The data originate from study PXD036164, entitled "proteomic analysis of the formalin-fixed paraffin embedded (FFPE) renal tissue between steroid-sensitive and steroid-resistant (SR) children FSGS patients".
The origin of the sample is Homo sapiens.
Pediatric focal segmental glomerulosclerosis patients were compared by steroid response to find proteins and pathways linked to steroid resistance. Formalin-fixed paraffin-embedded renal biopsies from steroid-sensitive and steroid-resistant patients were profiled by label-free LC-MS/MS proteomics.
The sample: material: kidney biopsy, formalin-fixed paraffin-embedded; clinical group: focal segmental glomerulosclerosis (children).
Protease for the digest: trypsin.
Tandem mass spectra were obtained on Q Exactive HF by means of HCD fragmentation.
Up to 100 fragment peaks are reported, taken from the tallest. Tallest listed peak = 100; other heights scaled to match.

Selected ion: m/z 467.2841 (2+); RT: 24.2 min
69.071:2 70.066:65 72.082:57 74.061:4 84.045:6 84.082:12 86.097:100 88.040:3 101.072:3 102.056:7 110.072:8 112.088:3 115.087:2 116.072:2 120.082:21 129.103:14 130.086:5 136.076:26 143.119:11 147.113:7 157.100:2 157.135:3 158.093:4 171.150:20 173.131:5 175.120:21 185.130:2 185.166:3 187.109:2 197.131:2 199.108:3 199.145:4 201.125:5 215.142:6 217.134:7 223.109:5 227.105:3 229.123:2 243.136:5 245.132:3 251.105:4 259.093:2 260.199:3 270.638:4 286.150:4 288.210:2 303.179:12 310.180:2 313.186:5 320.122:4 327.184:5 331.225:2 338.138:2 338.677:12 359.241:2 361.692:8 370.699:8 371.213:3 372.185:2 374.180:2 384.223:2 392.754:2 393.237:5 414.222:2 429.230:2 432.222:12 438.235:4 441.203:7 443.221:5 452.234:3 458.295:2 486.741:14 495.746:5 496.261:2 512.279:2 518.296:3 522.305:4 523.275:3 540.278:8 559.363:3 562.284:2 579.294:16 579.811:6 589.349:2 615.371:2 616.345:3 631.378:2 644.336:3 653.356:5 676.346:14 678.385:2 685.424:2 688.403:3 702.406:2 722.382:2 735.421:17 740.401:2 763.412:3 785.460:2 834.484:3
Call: VVGK[Formyl]FSIR, probability 0.65
Neutral mass: 932.554 Da
Fragment assignments: 72.082 (imm V), 86.097 (imm L/I), 112.088 (imm R-NH3), 120.082 (imm F), 158.093 (y(1)-NH3), 171.150 (a(2)), 175.120 (y(1)), 199.145 (b(2)), 313.186 (internal-VGK[Formyl]), 371.213 (b(7)-H2O++), 522.305 (y(4)), 678.385 (y(5)), 735.421 (y(6)), 834.484 (y(7))